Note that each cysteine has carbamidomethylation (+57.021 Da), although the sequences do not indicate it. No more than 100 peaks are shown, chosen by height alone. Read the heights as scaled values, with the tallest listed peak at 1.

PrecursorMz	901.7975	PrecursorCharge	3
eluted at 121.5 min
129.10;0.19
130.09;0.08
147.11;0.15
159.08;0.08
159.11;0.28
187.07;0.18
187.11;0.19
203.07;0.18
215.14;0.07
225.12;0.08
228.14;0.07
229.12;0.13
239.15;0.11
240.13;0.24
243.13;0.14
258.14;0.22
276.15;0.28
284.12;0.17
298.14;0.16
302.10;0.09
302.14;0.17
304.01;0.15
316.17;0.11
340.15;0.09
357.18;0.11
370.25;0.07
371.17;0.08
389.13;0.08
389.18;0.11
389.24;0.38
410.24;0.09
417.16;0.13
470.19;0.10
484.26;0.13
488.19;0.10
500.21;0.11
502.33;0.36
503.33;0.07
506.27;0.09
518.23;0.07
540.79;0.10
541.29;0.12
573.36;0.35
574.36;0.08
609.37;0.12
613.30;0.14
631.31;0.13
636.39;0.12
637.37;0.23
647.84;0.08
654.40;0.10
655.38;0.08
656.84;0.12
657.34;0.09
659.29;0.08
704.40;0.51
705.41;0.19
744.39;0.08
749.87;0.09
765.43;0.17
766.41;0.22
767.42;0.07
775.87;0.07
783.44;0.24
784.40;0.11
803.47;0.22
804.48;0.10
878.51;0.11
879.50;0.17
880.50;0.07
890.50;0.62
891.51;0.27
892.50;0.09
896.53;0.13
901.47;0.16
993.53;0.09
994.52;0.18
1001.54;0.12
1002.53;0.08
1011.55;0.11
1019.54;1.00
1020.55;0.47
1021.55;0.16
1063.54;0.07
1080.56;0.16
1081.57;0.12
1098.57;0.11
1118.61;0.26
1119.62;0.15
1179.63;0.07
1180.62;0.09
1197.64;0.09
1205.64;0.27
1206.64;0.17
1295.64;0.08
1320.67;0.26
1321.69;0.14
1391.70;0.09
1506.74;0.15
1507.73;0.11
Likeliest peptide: QKGLGGIEIDSVDADSVESVMALIEK
Confidence in the match: 99%
Elemental formula: C115H195N29O43S
Monoisotopic mass: 2702.3684 Da
Cleavages seen: 19 of 25
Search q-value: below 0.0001
From protein: Saccharopine dehydrogenase (LYS1, A0AAI8QG28)
Location: 49-74
Observed mass: 2702.371 Da
Matched peaks: 129.10 -> y(1)-H2O | 130.09 -> y(1)-NH3 | 147.11 -> y(1) | 159.08 -> internal DA-CO | 159.11 -> internal SV-CO | 187.07 -> internal DA | 187.11 -> internal SV | 203.07 -> internal DS | 215.14 -> internal IE-CO | 225.12 -> internal IE-H2O | 228.14 -> internal GLG | 229.12 -> internal ID | 239.15 -> b(2)-H2O | 240.13 -> b(2)-NH3 | 243.13 -> internal IE | 258.14 -> y(2)-H2O | 276.15 -> y(2) | 284.12 -> internal DSV-H2O | 302.10 -> internal DAD | 302.14 -> internal DSV | 357.18 -> internal GGIE | 389.13 -> internal DADS | 389.18 -> internal SVMA | 389.24 -> y(3) | 410.24 -> b(4)-NH3 | 417.16 -> internal DSVD | 502.33 -> y(4) | 506.27 -> b(10)^2+ | 540.79 -> b(11)-H2O^2+ | 541.29 -> b(11)-H2O^2+ 13C | 573.36 -> y(5) | 574.36 -> y(5) 13C | 636.39 -> b(7)-H2O | 637.37 -> b(7)-NH3 | 647.84 -> b(13)-H2O^2+ | 654.40 -> b(7) | 656.84 -> b(13)^2+ | 657.34 -> b(13)^2+ 13C | 704.40 -> y(6) | 705.41 -> y(6) 13C | 749.87 -> b(15)^2+ | 765.43 -> b(8)-H2O | 766.41 -> b(8)-NH3 | 767.42 -> b(8)-NH3 13C | 783.44 -> b(8) | 784.40 -> b(16)-H2O^2+ | 803.47 -> y(7) | 804.48 -> y(7) 13C | 878.51 -> b(9)-H2O | 879.50 -> b(9)-NH3 | 880.50 -> b(9)-NH3 13C | 890.50 -> y(8) | 891.51 -> y(8) 13C | 896.53 -> b(9) | 993.53 -> b(10)-H2O | 994.52 -> b(10)-NH3 | 1001.54 -> y(9)-H2O | 1002.53 -> y(9)-H2O 13C | 1011.55 -> b(10) | 1019.54 -> y(9) | 1020.55 -> y(9) 13C | 1021.55 -> y(9) 13C2 | 1080.56 -> b(11)-H2O | 1081.57 -> b(11)-H2O 13C | 1098.57 -> b(11) | 1118.61 -> y(10) | 1119.62 -> y(10) 13C | 1179.63 -> b(12)-H2O | 1180.62 -> b(12)-NH3 | 1197.64 -> b(12) | 1205.64 -> y(11) | 1206.64 -> y(11) 13C | 1295.64 -> b(13)-NH3 | 1320.67 -> y(12) | 1391.70 -> y(13) | 1506.74 -> y(14) | 1507.73 -> y(14) 13C

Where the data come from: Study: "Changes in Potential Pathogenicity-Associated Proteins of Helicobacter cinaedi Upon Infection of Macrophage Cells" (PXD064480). The sample is from Helicobacter cinaedi CCUG 18818 = ATCC BAA-847. Sample details: strain: ATCC BAA-847. The enzyme used for digestion was trypsin. The instrument in this experiment was Q Exactive HF.